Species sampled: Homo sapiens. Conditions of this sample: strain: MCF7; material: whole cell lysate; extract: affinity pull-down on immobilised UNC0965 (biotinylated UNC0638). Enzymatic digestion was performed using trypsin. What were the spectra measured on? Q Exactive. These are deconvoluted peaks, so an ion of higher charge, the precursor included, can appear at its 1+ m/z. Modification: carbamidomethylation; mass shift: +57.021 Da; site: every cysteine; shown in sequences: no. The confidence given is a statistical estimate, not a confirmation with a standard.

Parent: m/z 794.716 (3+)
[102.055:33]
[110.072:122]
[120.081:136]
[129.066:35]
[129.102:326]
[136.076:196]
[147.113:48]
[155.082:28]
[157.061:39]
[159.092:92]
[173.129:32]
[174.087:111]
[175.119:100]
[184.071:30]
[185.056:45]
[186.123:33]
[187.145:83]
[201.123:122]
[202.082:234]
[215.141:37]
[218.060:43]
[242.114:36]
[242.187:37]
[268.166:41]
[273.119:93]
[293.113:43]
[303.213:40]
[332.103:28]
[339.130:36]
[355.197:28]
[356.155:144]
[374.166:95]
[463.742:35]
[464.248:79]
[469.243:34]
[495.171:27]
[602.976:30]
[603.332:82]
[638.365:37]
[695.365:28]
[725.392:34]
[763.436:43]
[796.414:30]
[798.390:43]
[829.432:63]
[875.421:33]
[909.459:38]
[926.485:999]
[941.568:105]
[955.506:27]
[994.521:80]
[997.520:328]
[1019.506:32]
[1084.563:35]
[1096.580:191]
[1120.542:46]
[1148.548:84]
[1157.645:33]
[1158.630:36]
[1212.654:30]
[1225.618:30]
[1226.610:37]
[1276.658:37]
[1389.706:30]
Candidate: NSATLFSASDYEVAPPEYHRK, 99%
Chemical formula: C106H156N28O35 | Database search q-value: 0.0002 | Organism: Homo sapiens | Observed mass: 2381.126 Da
Interpreted peaks: 102.055: Imm-E; 110.072: Imm-H; 120.081: Imm-F; 129.102: y1-18; 136.076: Imm-Y; 147.113: y1; 174.087: a2; 184.071: b2-18; 185.056: b2-17; 187.145: TL-28 internal; 202.082: b2; 215.141: TL internal; 268.166: VAP internal; 273.119: b3; 293.113: YE internal; 303.213: y2; 356.155: b4-18; 374.166: b4; 463.742: y7^2; 469.243: b5-18; 495.171: SDYE internal; 603.332: y4; 829.432: y6; 909.459: y7-17; 926.485: y7; 997.520: y8; 1096.580: y9; 1225.618: y10